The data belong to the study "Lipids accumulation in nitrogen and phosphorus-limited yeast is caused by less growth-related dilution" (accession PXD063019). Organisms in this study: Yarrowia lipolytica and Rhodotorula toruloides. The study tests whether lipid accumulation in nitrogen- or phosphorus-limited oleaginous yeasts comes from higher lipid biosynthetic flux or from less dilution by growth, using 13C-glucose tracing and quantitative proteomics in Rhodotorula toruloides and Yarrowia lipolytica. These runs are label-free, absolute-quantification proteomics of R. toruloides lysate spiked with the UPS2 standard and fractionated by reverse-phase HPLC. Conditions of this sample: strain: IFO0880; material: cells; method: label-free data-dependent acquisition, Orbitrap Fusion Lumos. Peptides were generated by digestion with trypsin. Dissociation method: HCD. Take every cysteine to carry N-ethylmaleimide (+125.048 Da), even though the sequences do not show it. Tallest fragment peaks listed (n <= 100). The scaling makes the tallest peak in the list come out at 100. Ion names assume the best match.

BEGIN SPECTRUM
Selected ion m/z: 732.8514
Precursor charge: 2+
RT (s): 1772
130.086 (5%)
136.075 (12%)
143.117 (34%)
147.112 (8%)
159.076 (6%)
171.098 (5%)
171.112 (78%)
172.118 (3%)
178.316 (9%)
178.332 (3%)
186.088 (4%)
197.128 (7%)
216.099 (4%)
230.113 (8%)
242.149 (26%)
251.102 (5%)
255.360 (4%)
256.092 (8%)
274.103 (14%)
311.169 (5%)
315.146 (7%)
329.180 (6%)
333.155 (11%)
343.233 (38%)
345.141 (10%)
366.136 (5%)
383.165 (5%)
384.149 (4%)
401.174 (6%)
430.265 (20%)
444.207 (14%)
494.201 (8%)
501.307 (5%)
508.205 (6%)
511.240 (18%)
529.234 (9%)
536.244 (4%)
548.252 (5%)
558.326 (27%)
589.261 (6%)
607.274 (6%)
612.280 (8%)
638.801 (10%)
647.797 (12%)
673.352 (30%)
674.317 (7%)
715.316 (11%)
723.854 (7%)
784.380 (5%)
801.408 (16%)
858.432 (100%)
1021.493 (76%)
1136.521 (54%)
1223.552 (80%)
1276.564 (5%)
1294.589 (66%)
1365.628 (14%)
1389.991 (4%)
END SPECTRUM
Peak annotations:
  147.112 y1
  343.233 y3
  430.265 y4
  501.307 y5
  558.326 y6
  673.352 y7
  801.408 y8
  858.432 y9
  1021.493 y10
  1136.521 y11
  1223.552 y12
  612.280 y12^2
  1294.589 y13
  647.797 y13^2
  1365.628 y14
  171.112 b2
  242.149 b3
  329.180 b4
  444.207 b5
  607.274 b6
  130.086 y1-NH3
  784.380 y8-NH3
  674.317 y14-H2O^2
  311.169 b4-H2O
  589.261 b6-H2O
  143.117 a2
  159.076 internal AS
  186.088 internal GQ
  197.128 internal PV
  216.099 internal GAS
  230.113 internal AAS
  256.092 internal ASD-H2O
  274.103 internal ASD
  345.141 internal AASD
  136.075 immonium Y
  172.118 b2 13C
Best candidate: VAASDYGQN(deam)GASPVK (0.99)
Modified residues: deamidation on N9
Elemental formula: C62H97N17O24
Precursor mass error: -0.7 ppm
Cleavages seen: 13 of 14
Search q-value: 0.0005